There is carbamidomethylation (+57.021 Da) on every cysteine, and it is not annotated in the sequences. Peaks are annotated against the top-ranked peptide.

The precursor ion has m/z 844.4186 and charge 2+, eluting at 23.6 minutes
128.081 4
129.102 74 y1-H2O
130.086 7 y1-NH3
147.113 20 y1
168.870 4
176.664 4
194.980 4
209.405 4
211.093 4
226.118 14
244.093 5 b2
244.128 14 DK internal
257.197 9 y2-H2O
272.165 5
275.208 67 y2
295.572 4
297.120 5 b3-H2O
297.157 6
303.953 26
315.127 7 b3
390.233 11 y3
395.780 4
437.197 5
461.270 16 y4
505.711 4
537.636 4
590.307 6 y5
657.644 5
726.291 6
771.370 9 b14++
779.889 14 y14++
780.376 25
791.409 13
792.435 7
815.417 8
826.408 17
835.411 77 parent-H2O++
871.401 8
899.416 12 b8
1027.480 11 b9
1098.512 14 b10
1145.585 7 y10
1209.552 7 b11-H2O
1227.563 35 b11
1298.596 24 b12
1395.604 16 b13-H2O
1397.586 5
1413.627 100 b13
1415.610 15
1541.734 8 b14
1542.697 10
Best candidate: ENAIDRAEQAEADKK - possible, 50%; else ENALDRAEQAEADKK - possible, 50%
These differ only by I and L, which have the same mass.
Neutral mass: 1686.823 Da

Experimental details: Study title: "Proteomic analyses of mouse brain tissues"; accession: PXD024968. The sample derives from Mus musculus. Proteolysis: trypsin. The spectra come from Q Exactive HF, and fragmentation was by HCD.